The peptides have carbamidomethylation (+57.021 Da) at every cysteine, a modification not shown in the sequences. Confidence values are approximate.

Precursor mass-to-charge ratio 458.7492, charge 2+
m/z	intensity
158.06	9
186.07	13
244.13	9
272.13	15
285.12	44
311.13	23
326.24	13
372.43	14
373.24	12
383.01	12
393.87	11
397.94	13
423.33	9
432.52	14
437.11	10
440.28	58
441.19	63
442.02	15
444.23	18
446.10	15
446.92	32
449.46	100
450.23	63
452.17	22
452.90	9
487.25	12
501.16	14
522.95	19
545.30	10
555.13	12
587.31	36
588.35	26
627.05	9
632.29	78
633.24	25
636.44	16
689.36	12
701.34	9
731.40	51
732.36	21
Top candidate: NAVSGMLPK (0.95)
Explained intensity: 37%
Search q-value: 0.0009
Source protein: Uncharacterized protein (CHLRE_09g405200v5, A8J810)
Location: 112-120
Organism: Chlamydomonas reinhardtii
Residues the ladder does not order: N1-A2, G5-L7, P8-K9
Explained peaks: {"158.06": "a2", "186.07": "b2", "244.13": "y2", "285.12": "b3", "449.46": "prec-H2O++", "545.30": "y5", "632.29": "y6", "633.24": "y6 M+1", "731.40": "y7", "732.36": "y7 M+1"}

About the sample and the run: The sample was prepared from Chlamydomonas reinhardtii. The sample: run type: fraction series; strain: UTEX 2337 (cell wall-less); material: whole cells; extract: nuclear extract (CelLytic PN kit); method: size exclusion fractionation (BioSep-SEC-s4000), Orbitrap Fusion; fraction: 14. The digestion used trypsin. MS2 resolution: low (0.5 m/z tolerance).